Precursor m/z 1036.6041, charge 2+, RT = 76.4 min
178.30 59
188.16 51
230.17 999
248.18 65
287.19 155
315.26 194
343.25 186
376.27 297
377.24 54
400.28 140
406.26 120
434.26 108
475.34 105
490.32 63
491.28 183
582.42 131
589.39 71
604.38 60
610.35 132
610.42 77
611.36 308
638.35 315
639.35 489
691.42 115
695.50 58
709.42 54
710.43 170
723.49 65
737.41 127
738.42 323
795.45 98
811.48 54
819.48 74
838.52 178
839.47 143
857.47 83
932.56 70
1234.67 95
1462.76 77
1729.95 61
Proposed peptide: [+229.1629]-IGPILDNSTLQSEVK[+229.1629]
Estimated confidence: 99%
Molecular formula: C86[13C]8H160N20[15N]2O29
Explained intensity: 43%
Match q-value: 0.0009
Precursor neutral mass: 2071.194 Da
Marked peaks: cleaved tag at 230.17, y(1) at 376.27, a(1) at 315.26, b(1) at 343.25, b(6) at 838.52, b(2) at 400.28, y(4) at 691.42, y(2) at 475.34, y(9) at 1234.67, y(5) at 819.48, y(6) at 932.56, b(5) at 723.49, y(14) at 1729.95, y(3) at 604.38, a(5) at 695.50

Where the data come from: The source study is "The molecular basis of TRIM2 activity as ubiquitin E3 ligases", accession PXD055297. The study's record names Homo sapiens and Mus musculus. Conditions of this sample: method: TMT isobaric labelling, high pH reversed-phase fractionation, nanoLC-MS/MS DDA; fraction: fraction 3. The protease used was trypsin. The spectra were recorded with HCD fragmentation.